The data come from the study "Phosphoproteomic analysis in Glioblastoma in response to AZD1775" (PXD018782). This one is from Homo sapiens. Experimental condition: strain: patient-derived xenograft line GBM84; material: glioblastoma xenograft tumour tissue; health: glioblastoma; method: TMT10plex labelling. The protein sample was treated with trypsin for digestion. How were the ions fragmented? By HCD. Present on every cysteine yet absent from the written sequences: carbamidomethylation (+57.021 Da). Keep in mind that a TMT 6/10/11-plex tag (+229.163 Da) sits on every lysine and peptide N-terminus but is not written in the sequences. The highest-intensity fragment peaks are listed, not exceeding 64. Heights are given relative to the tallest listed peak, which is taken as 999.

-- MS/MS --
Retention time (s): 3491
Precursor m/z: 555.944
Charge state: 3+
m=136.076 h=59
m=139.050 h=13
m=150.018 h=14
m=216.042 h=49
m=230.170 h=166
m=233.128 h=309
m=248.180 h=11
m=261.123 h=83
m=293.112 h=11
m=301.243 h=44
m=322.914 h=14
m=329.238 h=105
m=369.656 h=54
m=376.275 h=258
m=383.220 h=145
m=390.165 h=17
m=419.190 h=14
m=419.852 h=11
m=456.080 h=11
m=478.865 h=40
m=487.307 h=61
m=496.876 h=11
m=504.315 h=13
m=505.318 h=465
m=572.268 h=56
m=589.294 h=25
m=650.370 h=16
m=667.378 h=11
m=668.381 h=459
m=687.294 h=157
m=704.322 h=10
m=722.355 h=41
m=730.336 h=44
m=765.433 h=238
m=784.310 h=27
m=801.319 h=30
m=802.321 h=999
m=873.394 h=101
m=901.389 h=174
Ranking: {"VY[Phospho]DDVPYEK": "firm"}
Modifications: phosphorylation on Y2
Elemental formula: C68[13C]8H115N12[15N]2O25P
Monoisotopic mass: 1664.8105 Da
Explained intensity: 92%
Protein match: Actin filament-associated protein 1-like 1 (AFAP1L1, Q8TED9)
Position in protein: 556-564
Stretches of unproven order: none
Ion assignments: [(136.076, "imm. Y"), (216.042, "imm. Y(ph)"), (230.170, "intact tag"), (233.128, "PY-CO internal"), (261.123, "PY internal"), (293.112, "YE internal"), (301.243, "a1"), (329.238, "b1"), (376.275, "y1"), (383.220, "y4^2+"), (390.165, "PYE internal"), (487.307, "y2-H2O"), (505.318, "y2"), (572.268, "b2"), (650.370, "y3-H2O"), (668.381, "y3"), (687.294, "b3"), (765.433, "y4"), (784.310, "b4-H2O"), (802.321, "b4"), (873.394, "a5"), (901.389, "b5")]